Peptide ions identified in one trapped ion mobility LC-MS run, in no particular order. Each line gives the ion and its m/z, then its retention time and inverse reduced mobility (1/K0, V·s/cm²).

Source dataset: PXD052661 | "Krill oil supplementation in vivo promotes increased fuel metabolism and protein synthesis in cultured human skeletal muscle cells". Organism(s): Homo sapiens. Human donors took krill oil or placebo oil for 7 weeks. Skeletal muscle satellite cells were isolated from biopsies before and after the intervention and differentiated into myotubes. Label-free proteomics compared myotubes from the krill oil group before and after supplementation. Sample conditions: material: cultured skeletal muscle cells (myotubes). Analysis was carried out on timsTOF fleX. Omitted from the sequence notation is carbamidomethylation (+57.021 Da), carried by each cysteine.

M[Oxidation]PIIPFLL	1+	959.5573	61.3	1.273
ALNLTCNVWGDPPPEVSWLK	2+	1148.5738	51.5	1.150
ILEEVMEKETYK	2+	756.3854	22.0	0.943
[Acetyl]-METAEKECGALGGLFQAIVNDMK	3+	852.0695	61.8	1.024
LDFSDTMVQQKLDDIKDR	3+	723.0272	31.7	0.881
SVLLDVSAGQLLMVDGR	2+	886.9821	49.5	1.025
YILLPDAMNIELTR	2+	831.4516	49.0	0.975
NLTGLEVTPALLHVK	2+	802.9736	36.3	1.011
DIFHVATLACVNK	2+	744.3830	33.6	0.935
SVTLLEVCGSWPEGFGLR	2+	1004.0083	52.2	1.061
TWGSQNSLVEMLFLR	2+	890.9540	56.4	1.007
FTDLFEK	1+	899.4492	24.8	1.262
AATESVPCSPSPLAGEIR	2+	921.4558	26.6	1.008
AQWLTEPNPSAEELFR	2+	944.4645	40.2	1.043
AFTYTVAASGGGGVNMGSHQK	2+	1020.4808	20.3	1.216
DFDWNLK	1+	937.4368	31.0	1.271
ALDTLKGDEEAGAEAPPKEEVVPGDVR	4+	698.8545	23.0	0.906
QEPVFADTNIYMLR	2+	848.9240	39.8	1.007